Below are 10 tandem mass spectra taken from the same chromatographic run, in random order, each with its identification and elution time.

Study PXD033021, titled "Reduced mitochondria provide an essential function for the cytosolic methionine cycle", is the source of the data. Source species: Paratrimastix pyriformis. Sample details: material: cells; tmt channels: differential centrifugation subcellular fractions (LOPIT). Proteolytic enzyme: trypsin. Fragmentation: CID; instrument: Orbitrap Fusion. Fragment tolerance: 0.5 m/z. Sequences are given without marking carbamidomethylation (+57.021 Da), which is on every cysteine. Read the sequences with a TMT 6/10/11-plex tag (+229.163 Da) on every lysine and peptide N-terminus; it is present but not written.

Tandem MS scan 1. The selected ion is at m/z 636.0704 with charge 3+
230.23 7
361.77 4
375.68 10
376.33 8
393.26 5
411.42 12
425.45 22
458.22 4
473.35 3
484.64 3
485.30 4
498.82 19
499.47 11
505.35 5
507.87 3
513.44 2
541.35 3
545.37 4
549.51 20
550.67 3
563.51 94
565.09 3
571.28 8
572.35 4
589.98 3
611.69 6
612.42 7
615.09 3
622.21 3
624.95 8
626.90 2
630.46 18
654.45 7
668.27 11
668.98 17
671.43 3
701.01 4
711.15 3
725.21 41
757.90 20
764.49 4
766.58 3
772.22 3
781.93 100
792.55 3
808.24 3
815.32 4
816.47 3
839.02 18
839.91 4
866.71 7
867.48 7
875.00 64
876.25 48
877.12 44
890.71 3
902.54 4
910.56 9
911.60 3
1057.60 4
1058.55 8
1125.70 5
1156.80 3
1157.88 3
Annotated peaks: 375.68 = b2++, 393.26 = b1+, 425.45 = b3++, 458.22 = y4+, 498.82 = b4++, 563.51 = b5++, 571.28 = y5+, 572.35 = y5+ 13C, 630.46 = precursor-H2O+++, 668.27 = b7++, 725.21 = b8++, 757.90 = y11++, 781.93 = b9++, 866.71 = b11++, 910.56 = y8+, 911.60 = y8+ 13C, 1057.60 = y9+, 1125.70 = b5+, 1156.80 = y10+, 1157.88 = y10+ 13C
Rank 1: YKVFEPILLLGR (near certain, 99%)
Eluted at 134.6 min

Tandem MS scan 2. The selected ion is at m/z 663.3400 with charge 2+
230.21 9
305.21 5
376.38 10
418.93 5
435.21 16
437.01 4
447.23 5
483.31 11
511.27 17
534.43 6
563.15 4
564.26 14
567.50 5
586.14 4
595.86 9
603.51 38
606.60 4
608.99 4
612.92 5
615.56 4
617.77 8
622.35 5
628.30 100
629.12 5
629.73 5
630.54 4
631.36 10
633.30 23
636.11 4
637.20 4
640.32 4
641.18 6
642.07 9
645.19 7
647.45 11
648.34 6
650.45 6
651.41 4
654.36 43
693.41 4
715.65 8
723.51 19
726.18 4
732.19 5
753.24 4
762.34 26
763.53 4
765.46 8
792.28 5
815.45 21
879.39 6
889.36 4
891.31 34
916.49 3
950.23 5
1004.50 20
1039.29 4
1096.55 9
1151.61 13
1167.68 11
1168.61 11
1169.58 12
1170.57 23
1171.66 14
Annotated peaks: 305.21 = y2-NH3+, 435.21 = y3+, 447.23 = b2+, 511.27 = y8-H2O++, 564.26 = y4+, 633.30 = b4+, 654.36 = precursor-H2O++, 693.41 = y5+, 762.34 = b5+, 763.53 = b5+ 13C, 879.39 = y7+, 891.31 = b6+, 1004.50 = b7+, 1151.61 = b8+
Rank 1: GCSVEEIFR (near certain, 99%)
Eluted at 89.5 min

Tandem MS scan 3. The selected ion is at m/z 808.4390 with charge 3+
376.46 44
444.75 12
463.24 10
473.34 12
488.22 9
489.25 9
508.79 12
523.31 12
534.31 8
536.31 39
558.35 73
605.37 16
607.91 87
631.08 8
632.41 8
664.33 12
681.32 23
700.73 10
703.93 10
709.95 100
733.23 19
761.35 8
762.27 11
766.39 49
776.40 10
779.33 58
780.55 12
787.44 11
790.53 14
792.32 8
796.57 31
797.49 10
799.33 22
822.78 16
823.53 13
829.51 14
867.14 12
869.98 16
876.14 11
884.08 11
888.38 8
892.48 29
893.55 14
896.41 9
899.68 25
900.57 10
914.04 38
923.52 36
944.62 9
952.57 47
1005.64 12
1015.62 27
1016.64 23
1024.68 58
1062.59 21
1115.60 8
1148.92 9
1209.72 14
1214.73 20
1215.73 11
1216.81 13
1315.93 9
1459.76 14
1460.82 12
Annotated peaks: 376.46 = y1+, 508.79 = b9++, 536.31 = y2+, 558.35 = b10++, 605.37 = y8++, 607.91 = b11++, 632.41 = b4+, 664.33 = y3+, 681.32 = b12++, 709.95 = b13++, 766.39 = b14++, 779.33 = y4+, 888.38 = b8+, 892.48 = y5+, 893.55 = y5+ 13C, 896.41 = y15++, 944.62 = b17++, 1005.64 = y6+, 1015.62 = b18-H2O++, 1024.68 = b18++, 1062.59 = y7+, 1115.60 = b10+, 1209.72 = y8+, 1214.73 = b11+, 1215.73 = b11+ 13C
Rank 1: TATEAGGAQVVFGLIDQCK (near certain, 99%)
Eluted at 134.8 min

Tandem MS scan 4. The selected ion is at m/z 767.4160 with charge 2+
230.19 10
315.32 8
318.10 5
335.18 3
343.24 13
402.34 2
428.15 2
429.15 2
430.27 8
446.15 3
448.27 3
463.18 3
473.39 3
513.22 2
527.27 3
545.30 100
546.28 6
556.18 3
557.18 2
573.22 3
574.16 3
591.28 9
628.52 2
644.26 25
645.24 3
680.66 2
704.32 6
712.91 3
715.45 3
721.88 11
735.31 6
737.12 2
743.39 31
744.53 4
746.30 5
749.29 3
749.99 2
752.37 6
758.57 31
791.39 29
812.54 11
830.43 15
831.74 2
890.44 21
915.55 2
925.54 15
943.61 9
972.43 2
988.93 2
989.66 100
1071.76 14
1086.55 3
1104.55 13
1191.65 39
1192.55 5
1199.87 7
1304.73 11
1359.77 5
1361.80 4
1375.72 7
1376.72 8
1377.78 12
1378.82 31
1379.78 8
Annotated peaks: 315.32 = a1+, 318.10 = y2-NH3+, 335.18 = y2+, 343.24 = b1+, 402.34 = a2+, 430.27 = b2+, 446.15 = y3-NH3+, 463.18 = y3+, 527.27 = b3-H2O+, 545.30 = b3+, 546.28 = b3+ 13C, 573.22 = y4-H2O+, 574.16 = y4-NH3+, 591.28 = y4+, 644.26 = b4+, 645.24 = b4+ 13C, 704.32 = y5+, 715.45 = a5+, 743.39 = b5+, 744.53 = b5+ 13C, 758.57 = precursor-H2O++, 791.39 = y6+, 812.54 = b6-H2O+, 830.43 = b6+, 890.44 = y7+, 915.55 = a7+, 925.54 = b7-H2O+, 943.61 = b7+, 989.66 = y8+, 1071.76 = b8+, 1086.55 = y9-H2O+, 1104.55 = y9+, 1191.65 = y10+, 1192.55 = y10+ 13C, 1359.77 = b10+
Rank 1: LSDVVSIQQCR (near certain, 99%)
Eluted at 91.8 min

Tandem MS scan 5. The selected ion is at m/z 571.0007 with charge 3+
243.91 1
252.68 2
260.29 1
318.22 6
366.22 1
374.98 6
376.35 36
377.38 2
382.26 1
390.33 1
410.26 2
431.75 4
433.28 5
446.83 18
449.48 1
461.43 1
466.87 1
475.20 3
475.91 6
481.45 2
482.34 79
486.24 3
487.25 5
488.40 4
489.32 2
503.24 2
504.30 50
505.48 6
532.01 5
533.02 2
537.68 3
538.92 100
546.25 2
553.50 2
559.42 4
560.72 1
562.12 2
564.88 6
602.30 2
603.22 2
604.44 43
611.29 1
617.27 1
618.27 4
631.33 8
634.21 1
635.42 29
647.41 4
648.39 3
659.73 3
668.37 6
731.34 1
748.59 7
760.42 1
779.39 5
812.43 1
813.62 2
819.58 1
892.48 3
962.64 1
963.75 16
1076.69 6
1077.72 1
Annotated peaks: 318.22 = y3++, 374.98 = y4++, 376.35 = y1+, 377.38 = y1+ 13C, 446.83 = b6++, 482.34 = b7++, 504.30 = y2+, 505.48 = y2+ 13C, 538.92 = b8++, 604.44 = b9++, 635.42 = y3+, 668.37 = b10++, 748.59 = y4+, 779.39 = b5+, 892.48 = b6+, 963.75 = b7+, 1076.69 = b8+, 1077.72 = b8+ 13C
Rank 1: SAVYELALMQK (near certain, 99%)
Eluted at 119.8 min

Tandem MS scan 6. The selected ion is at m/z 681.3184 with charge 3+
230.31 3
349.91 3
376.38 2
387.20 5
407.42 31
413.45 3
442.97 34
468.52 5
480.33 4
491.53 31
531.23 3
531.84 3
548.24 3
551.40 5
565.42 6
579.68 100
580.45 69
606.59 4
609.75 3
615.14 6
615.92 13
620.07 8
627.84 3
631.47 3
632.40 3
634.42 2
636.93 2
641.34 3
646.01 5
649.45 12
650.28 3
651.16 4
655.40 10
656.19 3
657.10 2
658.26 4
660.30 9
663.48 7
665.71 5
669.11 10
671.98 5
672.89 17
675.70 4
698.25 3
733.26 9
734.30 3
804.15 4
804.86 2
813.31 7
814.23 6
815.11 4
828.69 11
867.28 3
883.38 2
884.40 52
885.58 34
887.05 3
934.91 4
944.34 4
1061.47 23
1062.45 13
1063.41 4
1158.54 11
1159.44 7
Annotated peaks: 387.20 = y3+, 407.42 = b5++, 442.97 = b6++, 480.33 = b2+, 491.53 = b7++, 551.40 = b3+, 579.68 = y10++, 620.07 = b9++, 655.40 = b10++, 658.26 = y5-H2O+, 672.89 = y12++, 698.25 = b4+, 733.26 = y6+, 734.30 = y6+ 13C, 813.31 = b5+, 828.69 = b13++, 884.40 = b6+, 885.58 = b6+ 13C, 1061.47 = y9+, 1062.45 = y9+ 13C, 1158.54 = y10+, 1159.44 = y10+ 13C
Rank 1: IHAFDAPPCAGCEPDR (near certain, 99%)
Eluted at 74.9 min

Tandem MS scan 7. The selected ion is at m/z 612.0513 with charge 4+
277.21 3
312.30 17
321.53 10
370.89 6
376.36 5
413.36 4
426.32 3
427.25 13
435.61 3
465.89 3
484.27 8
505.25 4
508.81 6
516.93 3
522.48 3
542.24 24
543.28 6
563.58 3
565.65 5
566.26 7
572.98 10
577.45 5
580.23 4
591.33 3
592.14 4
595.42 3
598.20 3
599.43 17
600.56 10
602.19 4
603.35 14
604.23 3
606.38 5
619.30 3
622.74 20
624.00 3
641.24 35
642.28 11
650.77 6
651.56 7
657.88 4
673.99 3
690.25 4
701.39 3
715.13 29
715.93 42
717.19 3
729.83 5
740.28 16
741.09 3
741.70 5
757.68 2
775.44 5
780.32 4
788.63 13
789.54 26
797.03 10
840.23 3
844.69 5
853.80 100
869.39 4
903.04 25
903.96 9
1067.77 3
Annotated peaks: 312.30 = y2+, 321.53 = y5++, 427.25 = y3+, 542.24 = y4+, 543.28 = y4+ 13C, 622.74 = b8++, 641.24 = y5+, 642.28 = y5+ 13C, 715.13 = b10++, 740.28 = y6+ or y12++, 797.03 = y13++, 853.80 = b12++, 869.39 = y7+, 903.04 = b13++, 1067.77 = b16++
Rank 1: VMQQHNYIGEFEVVDDHR (near certain, 99%)
Eluted at 89.6 min

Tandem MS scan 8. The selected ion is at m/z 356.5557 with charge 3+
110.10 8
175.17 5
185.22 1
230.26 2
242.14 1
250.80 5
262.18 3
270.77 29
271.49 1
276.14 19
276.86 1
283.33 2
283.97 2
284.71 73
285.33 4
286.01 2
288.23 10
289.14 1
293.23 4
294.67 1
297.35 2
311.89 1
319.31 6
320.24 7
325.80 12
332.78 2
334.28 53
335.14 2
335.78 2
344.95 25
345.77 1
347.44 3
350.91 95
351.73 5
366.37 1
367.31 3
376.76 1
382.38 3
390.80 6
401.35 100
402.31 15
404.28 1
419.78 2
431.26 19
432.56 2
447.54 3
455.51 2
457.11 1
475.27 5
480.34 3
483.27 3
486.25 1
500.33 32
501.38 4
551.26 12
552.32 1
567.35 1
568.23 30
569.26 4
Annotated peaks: 110.10 = immonium H, 175.17 = y1+, 250.80 = y4++, 284.71 = b3++, 288.23 = y2+, 319.31 = y5++, 334.28 = b4++, 350.91 = precursor-H2O+++, 390.80 = b5++, 401.35 = y3+, 402.31 = y3+ 13C, 431.26 = b2+, 500.33 = y4+, 501.38 = y4+ 13C, 551.26 = b3-NH3+, 552.32 = b3-NH3+ 13C, 568.23 = b3+, 569.26 = b3+ 13C
Rank 1: SNHVLIR (near certain, 99%)
Eluted at 39.4 min

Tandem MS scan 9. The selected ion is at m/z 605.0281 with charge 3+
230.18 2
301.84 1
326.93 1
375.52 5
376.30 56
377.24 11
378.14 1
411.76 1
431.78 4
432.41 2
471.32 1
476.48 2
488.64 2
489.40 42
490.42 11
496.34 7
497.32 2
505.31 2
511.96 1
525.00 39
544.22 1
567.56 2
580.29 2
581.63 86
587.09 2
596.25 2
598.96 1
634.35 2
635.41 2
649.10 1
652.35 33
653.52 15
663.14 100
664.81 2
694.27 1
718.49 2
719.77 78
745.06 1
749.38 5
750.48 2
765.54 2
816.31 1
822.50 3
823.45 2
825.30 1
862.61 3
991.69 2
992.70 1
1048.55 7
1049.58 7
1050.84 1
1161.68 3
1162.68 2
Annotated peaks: 376.30 = y1+, 377.24 = y1+ 13C, 431.78 = b6++, 476.48 = y6++, 489.40 = y2+, 490.42 = y2+ 13C, 496.34 = b7++, 505.31 = b3+, 525.00 = b8++, 581.63 = b9++, 634.35 = y3-H2O+, 652.35 = y3+, 653.52 = y3+ 13C, 663.14 = b10++, 719.77 = b11++, 749.38 = b5+, 750.48 = b5+ 13C, 822.50 = y5+, 823.45 = y5+ 13C, 862.61 = b6+, 1048.55 = b8+, 1161.68 = b9+, 1162.68 = b9+ 13C
Rank 1: GAFPFIEGLYLK (near certain, 99%)
Eluted at 154.4 min

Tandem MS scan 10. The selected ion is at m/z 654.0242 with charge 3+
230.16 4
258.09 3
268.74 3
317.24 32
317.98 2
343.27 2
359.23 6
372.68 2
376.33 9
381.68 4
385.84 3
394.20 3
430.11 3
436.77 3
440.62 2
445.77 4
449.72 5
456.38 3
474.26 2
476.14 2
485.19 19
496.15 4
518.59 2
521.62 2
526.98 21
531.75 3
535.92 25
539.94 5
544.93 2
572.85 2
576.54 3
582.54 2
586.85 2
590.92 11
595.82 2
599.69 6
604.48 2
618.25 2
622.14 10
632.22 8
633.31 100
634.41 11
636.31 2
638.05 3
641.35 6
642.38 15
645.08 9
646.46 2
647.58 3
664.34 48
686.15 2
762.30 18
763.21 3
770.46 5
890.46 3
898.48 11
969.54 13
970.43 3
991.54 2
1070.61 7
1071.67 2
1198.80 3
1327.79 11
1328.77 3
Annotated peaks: 268.74 = y2++, 317.24 = y3++, 343.27 = b1+, 359.23 = y1-NH3+, 376.33 = y1+, 381.68 = y4++, 445.77 = y5++, 449.72 = b6++, 456.38 = b2+, 485.19 = b7++, 496.15 = y6++, 526.98 = b8-H2O++, 531.75 = y7++, 535.92 = b8++, 586.85 = y8-H2O++, 590.92 = b9-H2O++, 595.82 = y8++, 633.31 = y3+, 634.41 = y3+ 13C, 641.35 = b4+, 664.34 = b10++, 762.30 = y4+, 763.21 = y4+ 13C, 770.46 = b5+, 890.46 = y5+, 898.48 = b6+, 969.54 = b7+, 970.43 = b7+ 13C, 991.54 = y6+, 1070.61 = b8+, 1071.67 = b8+ 13C, 1327.79 = b10+, 1328.77 = b10+ 13C
Rank 1: IIANEQATQEPCK (near certain, 99%)
Eluted at 77.5 min